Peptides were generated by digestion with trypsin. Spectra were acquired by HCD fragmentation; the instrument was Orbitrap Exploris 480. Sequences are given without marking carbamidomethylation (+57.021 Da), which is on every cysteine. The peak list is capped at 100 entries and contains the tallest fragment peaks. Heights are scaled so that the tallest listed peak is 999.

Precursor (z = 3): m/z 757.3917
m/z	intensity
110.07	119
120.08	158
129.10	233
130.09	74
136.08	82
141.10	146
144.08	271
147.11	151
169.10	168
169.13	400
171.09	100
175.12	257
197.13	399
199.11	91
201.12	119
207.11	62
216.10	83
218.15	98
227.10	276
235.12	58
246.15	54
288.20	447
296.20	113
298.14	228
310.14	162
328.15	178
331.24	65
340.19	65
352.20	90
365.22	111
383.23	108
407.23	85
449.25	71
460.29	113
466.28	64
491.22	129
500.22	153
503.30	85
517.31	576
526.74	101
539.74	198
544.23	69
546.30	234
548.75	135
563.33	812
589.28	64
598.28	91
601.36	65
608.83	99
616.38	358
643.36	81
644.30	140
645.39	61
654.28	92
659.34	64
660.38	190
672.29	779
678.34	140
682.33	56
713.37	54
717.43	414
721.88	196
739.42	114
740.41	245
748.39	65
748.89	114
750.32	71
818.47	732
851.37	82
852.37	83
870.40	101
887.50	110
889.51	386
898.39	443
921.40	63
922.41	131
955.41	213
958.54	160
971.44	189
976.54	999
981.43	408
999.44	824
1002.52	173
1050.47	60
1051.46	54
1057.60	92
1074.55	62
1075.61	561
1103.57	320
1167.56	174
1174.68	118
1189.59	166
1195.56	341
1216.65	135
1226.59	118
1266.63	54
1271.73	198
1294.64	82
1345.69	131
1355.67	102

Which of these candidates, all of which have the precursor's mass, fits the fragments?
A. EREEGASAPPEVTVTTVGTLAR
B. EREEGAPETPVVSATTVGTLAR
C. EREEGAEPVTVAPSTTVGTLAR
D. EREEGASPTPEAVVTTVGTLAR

B. b and y ions that find a matching peak: 9 for A, 21 for B, 10 for C and 9 for D.

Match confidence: high
Marked peaks: [(175.12, "y1+"), (246.15, "y2+"), (460.29, "y4+"), (517.31, "y5+"), (616.38, "y6+"), (717.43, "y7+"), (818.47, "y8+"), (889.51, "y9+"), (976.54, "y10+"), (1075.61, "y11+"), (1174.68, "y12+"), (1271.73, "y13+"), (544.23, "b4+"), (672.29, "b6+"), (898.39, "b8+"), (999.44, "b9+"), (500.22, "b9++"), (548.75, "b10++"), (1195.56, "b11+"), (598.28, "b11++"), (1294.64, "b12+"), (958.54, "y10-H2O+"), (1057.60, "y11-H2O+"), (654.28, "b6-H2O+"), (981.43, "b9-H2O+"), (491.22, "b9-H2O++"), (539.74, "b10-H2O++"), (589.28, "b11-H2O++"), (682.33, "b13-H2O++"), (644.30, "a6+"), (870.40, "a8+"), (971.44, "a9+"), (1167.56, "a11+"), (1266.63, "a12+"), (141.10, "int. AP-CO"), (169.10, "int. AP"), (169.13, "int. PV-CO"), (197.13, "int. PV"), (199.11, "int. TP"), (201.12, "int. TV"), (227.10, "int. PE"), (296.20, "int. PVV"), (298.14, "int. APE"), (310.14, "int. PET-H2O"), (328.15, "int. PET"), (383.23, "int. PVVS")]